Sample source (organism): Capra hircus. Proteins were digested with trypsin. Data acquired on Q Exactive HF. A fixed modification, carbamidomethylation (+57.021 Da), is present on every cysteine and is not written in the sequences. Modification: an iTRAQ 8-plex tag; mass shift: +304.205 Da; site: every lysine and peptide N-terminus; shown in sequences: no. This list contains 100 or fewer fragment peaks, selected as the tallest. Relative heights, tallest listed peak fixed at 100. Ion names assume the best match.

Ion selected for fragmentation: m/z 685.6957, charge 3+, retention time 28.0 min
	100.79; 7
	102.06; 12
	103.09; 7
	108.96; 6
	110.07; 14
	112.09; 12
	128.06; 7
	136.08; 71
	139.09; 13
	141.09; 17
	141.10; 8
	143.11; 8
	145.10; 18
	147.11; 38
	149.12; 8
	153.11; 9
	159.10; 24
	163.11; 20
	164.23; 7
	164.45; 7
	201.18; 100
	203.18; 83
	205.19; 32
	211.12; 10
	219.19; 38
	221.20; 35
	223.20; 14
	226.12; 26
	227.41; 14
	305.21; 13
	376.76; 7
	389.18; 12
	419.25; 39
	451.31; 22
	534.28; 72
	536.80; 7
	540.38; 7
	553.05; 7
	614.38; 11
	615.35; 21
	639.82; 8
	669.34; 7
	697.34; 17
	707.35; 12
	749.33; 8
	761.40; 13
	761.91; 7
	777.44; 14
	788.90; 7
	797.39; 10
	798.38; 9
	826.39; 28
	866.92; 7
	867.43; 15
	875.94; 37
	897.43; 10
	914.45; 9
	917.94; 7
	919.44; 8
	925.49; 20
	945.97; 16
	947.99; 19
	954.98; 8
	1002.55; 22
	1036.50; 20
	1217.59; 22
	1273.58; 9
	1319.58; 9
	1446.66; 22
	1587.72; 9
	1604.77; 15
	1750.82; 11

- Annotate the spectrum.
  534.28 = b2, 136.08 = imm. Y, 419.25 = b1, 826.39 = b4, 1002.55 = y5, 451.31 = y1, 615.35 = y7^2+, 1036.50 = b6-17, 697.34 = b3, 1604.77 = b10, 777.44 = y3, 761.40 = y9^2+, 305.21 = cleaved tag, 112.09 = imm. R-17, 102.06 = imm. E, 614.38 = y2, 897.43 = b5, 1587.72 = b10-17, 639.82 = b8^2+, 669.34 = a3

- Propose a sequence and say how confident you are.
  NDYEARPQYYK (prob. 99%)

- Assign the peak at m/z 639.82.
  You are looking at b8^2+ at m/z 639.82, which corresponds to the first 8 residues (NDYEARPQ), charge 2+.